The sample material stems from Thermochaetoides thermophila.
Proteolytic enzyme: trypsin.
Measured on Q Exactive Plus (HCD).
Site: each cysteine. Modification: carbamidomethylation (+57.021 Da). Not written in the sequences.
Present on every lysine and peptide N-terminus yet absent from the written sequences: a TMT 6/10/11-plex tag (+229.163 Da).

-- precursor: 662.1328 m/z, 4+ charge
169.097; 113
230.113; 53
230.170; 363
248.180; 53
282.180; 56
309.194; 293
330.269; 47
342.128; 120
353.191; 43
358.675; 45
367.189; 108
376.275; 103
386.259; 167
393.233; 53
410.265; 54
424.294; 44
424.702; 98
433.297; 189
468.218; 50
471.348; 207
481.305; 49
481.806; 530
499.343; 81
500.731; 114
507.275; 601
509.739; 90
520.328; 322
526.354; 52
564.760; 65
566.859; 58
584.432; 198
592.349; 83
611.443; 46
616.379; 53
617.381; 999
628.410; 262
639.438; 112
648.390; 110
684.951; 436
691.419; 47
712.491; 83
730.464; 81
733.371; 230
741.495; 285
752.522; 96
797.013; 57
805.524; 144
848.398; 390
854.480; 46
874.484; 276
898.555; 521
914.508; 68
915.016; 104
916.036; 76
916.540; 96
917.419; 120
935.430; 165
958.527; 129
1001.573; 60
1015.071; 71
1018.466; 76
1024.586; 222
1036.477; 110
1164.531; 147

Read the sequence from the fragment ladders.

The uncharged mass of the precursor at m/z 662.1328 (4+) is 2644.502 Da.

y series, C-terminal residue first, counted from water plus a proton (19.018):
y1 376.275: +357.257 = K(+229.16)
y2 433.297: +57.022 = G
y3 520.328: +87.031 = S
y4 617.381: +97.053 = P
y5 730.464: +113.083 = L/I
y7 898.555: +168.091 = perhaps A + P (order unknown)
Final y -> MH+: 1746.95 = a stretch of undetermined residues

b series, read from the N-terminus, beginning at a proton (1.007):
b1 393.233: +392.226 = Y with the terminal +229.16
b2 507.275: +114.042 = N
b4 733.371: +226.096 = perhaps E + P (order unknown)
b5 848.398: +115.027 = D
b6 935.430: +87.032 = S
b7 1036.477: +101.047 = T
b8 1164.531: +128.054 = Q

Between the cleavages of b 1164.531 and y 898.555, by the precursor mass: 583.43 = a stretch of undetermined residues

Partial sequence: YN{226.096}DSTQ{583.43}{168.091}LPSGK. L stands for leucine or isoleucine, which have the same mass.

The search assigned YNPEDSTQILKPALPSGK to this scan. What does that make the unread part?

- PE: calculated 226.095, observed 226.096
- ILK(+229.16): calculated 583.426, observed 583.43
- PA: calculated 168.090, observed 168.091
Calculated mass 2644.504 Da; observed 2644.502 Da.

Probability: 0.99
Peak labels: 169.10 int PA, 230.11 int TQ, 230.17 intact tag, 282.18 int PAL, 309.19 y4^2, 342.13 int PED, 376.28 y1, 393.23 b1, 433.30 y2, 471.35 int LK, 507.28 b2, 520.33 y3, 526.35 int KPA, 584.43 int ILK, 617.38 y4, 628.41 y8^2, 639.44 int LKPA, 684.95 y9^2, 712.49 int QILK, 730.46 y5, 733.37 b4, 741.50 y10^2, 797.01 y11-NH3^2, 805.52 y11^2, 848.40 b5, 874.48 b11^2, 898.56 y7, 917.42 b6-H2O, 935.43 b6, 958.53 b13^2, 1015.07 b14^2, 1018.47 b7-H2O, 1036.48 b7, 1164.53 b8